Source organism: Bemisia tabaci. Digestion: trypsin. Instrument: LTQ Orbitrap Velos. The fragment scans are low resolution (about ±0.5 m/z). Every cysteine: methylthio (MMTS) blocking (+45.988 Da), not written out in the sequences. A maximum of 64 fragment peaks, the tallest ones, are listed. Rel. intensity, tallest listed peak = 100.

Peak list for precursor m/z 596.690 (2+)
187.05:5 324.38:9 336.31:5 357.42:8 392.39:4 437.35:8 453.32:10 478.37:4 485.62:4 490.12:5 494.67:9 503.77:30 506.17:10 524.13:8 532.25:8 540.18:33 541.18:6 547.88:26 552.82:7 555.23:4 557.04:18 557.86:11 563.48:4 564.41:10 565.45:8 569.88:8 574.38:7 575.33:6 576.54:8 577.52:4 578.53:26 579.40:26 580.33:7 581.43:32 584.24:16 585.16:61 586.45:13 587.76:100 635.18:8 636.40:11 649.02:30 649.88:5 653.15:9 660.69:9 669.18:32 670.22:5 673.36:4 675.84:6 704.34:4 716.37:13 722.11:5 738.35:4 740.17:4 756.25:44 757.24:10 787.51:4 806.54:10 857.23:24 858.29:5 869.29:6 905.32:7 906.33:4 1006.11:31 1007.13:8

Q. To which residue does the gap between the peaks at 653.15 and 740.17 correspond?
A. Taking the difference yields 87.02, in agreement with serine (S), residue mass 87.03.

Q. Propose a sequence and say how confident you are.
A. GECTSESECR (confidence 99%)

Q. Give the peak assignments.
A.
587.76 → precursor-H2O²⁺
756.25 → y6
540.18 → y4
669.18 → y5
1006.11 → y8
503.77 → y8²⁺
857.23 → y7
453.32 → y3
506.17 → b5-H2O
757.24 → y6 isotope
494.67 → y8-H2O²⁺
653.15 → b6
635.18 → b6-H2O
1007.13 → y8 isotope
524.13 → b5
541.18 → y4 isotope
869.29 → b8
722.11 → b7-H2O
670.22 → y5 isotope
187.05 → b2
858.29 → y7 isotope
740.17 → b7

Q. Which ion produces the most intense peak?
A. The ion precursor-H2O²⁺ gives the peak at m/z 587.76; it corresponds to the whole peptide after loss of water.

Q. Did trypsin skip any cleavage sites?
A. Count: 0.